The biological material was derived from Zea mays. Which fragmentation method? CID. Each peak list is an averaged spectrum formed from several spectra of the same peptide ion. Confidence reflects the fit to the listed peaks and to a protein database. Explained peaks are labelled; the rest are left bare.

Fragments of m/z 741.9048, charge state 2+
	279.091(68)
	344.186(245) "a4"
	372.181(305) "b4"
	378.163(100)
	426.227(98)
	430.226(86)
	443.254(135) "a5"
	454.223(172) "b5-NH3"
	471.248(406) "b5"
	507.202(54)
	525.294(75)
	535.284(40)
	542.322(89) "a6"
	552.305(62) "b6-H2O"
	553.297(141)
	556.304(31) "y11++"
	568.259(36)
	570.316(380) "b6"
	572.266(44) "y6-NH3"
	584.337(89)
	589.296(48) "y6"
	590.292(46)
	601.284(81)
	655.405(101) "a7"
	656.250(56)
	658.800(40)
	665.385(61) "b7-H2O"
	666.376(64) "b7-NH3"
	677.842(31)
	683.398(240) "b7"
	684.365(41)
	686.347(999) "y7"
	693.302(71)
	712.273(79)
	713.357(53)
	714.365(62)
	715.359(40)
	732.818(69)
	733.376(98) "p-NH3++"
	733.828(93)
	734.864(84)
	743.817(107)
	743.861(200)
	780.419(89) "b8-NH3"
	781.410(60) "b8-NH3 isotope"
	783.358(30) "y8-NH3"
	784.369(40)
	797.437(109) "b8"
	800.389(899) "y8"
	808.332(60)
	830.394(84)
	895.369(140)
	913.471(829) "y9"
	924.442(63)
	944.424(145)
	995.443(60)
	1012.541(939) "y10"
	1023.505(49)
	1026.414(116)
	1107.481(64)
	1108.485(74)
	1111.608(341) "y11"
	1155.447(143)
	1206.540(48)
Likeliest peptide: GSNLVVINPGSGNVR (high, 90%)
Mods: none | Monoisotopic mass: 1481.7950 Da | Intensity explained: 69% | Cleavages seen: 6 of 14 | Order taken from the database: G1-L4, G10-R15